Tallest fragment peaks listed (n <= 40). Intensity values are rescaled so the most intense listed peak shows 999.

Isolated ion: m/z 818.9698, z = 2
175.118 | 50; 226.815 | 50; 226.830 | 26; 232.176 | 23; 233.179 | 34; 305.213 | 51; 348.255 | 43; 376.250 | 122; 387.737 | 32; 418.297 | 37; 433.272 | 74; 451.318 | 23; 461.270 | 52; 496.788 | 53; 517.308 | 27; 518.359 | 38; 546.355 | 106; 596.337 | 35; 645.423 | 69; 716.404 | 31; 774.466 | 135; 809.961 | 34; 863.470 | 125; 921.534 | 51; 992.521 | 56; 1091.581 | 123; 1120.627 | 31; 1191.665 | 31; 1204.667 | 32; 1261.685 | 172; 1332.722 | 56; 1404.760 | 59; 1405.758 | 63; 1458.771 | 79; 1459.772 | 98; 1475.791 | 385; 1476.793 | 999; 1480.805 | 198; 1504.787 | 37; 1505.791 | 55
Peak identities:
175.118 → y1
305.213 → cleaved tag
348.255 → a1
376.250 → b1
433.272 → b2
517.308 → y5
518.359 → a3
546.355 → b3
645.423 → b4
716.404 → y7
774.466 → b5
809.961 → precursor-H2O^2
863.470 → y8
921.534 → b6
992.521 → y9
1091.581 → y10
1120.627 → b8
1191.665 → b9
1204.667 → y11
1261.685 → y12
Rank 1: [TMTpro]-AGIVEFAQALSAR - high
Modified residues: a TMTpro tag on the N-terminus
Elemental formula: C67[13C]7H122N18[15N]2O21
Calculated mass: 1635.9269 Da
Backbone bonds with an ion: 9 of 12
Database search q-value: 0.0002
Observed mass: 1635.925 Da

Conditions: The protease used was trypsin. MS/MS acquired on Orbitrap Fusion Lumos.